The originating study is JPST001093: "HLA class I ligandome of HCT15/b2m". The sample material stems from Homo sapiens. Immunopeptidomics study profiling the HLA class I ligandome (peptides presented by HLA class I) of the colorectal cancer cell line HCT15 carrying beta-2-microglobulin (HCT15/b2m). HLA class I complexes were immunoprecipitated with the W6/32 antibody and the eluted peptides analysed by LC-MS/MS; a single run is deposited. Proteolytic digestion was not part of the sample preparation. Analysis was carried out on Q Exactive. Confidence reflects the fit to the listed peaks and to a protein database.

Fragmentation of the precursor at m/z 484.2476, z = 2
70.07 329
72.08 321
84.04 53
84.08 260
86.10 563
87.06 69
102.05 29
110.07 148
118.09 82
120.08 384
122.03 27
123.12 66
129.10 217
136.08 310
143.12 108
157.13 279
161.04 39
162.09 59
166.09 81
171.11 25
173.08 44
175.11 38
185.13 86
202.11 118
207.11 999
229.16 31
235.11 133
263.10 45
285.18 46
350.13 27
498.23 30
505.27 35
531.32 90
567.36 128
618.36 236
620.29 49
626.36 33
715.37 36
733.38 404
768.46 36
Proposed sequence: SFDSGSVRL
Reliability: 90%
Other possibilities: none
Modified residues: none
Chemical formula: C41H66N12O15
Mass error: +3.7 ppm
Cleavages seen: 3 of 8
Order not shown by the fragments: S1-F2, G5-L9
Matched peaks: 531.32 (y5+), 618.36 (y6+), 733.38 (y7+), 235.11 (b2+), 350.13 (b3+), 715.37 (y7-H2O+), 207.11 (a2+), 263.10 (int FD), 72.08 (V immonium), 86.10 (L/I immonium), 120.08 (F immonium)